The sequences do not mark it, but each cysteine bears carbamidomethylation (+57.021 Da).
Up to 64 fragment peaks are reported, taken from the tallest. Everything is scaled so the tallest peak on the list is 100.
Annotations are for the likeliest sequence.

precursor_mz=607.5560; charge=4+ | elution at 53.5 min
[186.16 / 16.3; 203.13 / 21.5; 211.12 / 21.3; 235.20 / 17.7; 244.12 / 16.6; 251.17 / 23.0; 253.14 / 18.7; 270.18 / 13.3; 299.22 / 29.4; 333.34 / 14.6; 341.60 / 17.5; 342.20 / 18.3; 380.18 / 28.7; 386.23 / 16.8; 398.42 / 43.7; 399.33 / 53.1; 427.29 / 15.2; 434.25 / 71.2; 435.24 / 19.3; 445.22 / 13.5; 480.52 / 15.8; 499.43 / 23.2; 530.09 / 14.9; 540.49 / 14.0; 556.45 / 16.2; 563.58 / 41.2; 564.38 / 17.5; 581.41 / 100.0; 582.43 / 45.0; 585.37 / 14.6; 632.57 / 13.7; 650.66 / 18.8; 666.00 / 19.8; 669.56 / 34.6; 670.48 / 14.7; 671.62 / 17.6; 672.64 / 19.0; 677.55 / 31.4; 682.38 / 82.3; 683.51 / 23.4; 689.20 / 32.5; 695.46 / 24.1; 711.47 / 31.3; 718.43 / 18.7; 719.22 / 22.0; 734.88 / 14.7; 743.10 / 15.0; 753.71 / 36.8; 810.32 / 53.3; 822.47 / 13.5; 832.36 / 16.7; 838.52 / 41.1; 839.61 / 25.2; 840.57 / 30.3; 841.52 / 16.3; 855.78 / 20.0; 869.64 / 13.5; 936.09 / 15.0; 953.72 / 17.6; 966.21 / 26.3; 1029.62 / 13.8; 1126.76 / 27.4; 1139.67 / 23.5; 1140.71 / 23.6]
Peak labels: y3 333.34, y4 434.25, y5 581.41, y6 718.43, y7 832.36, y11²⁺ 669.56, y17³⁺ 677.55, b3 299.22, b4 398.42, b5 499.43, b7 711.47, b8 840.57, b9 953.72, b15²⁺ 855.78, y4 iso1 435.24, y5 iso1 582.43, b8 iso1 841.52
Top hit: IGKVTPDELHDYVQNHFTSAR
Conf.: confident
Not ruled out: none
Mods: none | Theoretical neutral mass: 2426.1979 Da | Share of listed intensity explained: 34% | Backbone bonds with an ion: 12 of 20 | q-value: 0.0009 | Neutral mass: 2426.195 Da | Order not fixed by the main ion series: I1-K3, P6-D7, D11-Q14, S19-R21

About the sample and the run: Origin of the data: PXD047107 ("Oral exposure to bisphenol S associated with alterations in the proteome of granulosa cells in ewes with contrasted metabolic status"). The sample derives from Ovis aries. Experimental condition: strain: Ile-de-France; material: granulosa cells from preovulatory follicles; fraction: gel band 3. Protein cleavage by trypsin. What were the spectra measured on? LTQ Orbitrap Velos. Fragment m/z values are accurate only to about 0.5.